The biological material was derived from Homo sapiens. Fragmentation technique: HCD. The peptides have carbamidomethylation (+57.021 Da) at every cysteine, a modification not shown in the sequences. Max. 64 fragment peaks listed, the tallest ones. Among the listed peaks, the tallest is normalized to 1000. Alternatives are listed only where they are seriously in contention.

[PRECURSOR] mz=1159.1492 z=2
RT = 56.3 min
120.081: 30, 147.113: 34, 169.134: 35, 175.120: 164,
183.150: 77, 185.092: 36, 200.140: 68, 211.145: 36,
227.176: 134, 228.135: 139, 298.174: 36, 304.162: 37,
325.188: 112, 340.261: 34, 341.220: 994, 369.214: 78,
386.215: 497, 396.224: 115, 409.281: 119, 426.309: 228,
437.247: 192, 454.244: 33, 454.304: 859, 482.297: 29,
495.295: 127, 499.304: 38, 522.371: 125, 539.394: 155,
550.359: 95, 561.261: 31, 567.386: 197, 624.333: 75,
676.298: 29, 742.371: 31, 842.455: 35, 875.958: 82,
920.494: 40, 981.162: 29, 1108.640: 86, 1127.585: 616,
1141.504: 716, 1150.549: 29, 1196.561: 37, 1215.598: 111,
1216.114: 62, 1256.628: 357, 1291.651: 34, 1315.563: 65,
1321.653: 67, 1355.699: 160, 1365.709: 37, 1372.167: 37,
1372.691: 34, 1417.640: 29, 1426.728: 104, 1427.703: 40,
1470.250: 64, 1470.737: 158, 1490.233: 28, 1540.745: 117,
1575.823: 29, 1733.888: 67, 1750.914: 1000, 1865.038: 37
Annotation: y(1) (175.120) | int LP-CO (183.150) | int IN-CO (200.140) | int LP (211.145) | b(2) (227.176) | int IN (228.135) | int PIN (325.188) | b(3) (341.220) | y(3) (386.215) | int PINA (396.224) | a(4) (426.309) | b(4) (454.304) | int PINAV (495.295) | y(4) (499.304) | a(5) (539.394) | b(5)-NH3 (550.359) | b(5) (567.386) | int PINAVE (624.333) | y(7) (842.455) | y(16) 2+ (875.958) | y(10) (1127.585) | y(11) (1256.628) | y(12) (1355.699) | y(13) (1426.728) | y(16)-NH3 (1733.888) | y(16) (1750.914)
Leading candidate: LINLLPINAVEPTSSQQIPNR (99%)
Elemental formula: C102H173N29O32 | Precursor error: +1.6 ppm | Intensity explained: 70% | Species: Homo sapiens | Neutral mass: 2316.284 Da | Order not fixed by the main ion series: P6-N8, P12-S14, S15-Q17, P19-N20